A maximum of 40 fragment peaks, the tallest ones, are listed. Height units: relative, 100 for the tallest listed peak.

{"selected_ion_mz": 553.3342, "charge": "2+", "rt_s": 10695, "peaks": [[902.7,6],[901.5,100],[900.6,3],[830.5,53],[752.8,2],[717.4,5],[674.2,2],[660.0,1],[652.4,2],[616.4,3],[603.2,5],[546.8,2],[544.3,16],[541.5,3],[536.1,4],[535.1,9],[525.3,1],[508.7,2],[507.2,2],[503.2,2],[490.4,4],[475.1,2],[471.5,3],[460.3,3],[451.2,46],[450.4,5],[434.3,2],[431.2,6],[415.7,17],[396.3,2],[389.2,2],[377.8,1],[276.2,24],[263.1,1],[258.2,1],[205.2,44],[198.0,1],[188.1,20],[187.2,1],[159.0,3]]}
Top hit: [TMT6plex]-LFIGGLAW
Assignment confidence: 99%
Modified residues: a TMT 6/10/11-plex tag on the N-terminus | Formula: C53[13C]4H85N10[15N]O11 | Monoisotopic mass: 1104.6535 Da | Protein: RNA-binding protein (PAPYR_3612, A0ABQ8UN51) | Measured neutral mass: 1104.654 Da
What each peak is: b7 at 901.5, b6 at 830.5, y1 at 205.2, y2 at 276.2, y1-NH3 at 188.1, precursor-H2O++ at 544.3, b7 13C at 902.7, b5 at 717.4, b2 at 490.4, y6 at 616.4, imm W at 159.0, y3 at 389.2

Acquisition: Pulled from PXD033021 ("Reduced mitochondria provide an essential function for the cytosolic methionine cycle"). Derived from Paratrimastix pyriformis. Conditions of this sample: material: cells; tmt channels: differential centrifugation subcellular fractions (LOPIT). The proteins were cleaved with trypsin. MS instrument: Orbitrap Fusion | fragmentation: CID. Fragments were measured at unit resolution, so match them within 0.5 m/z.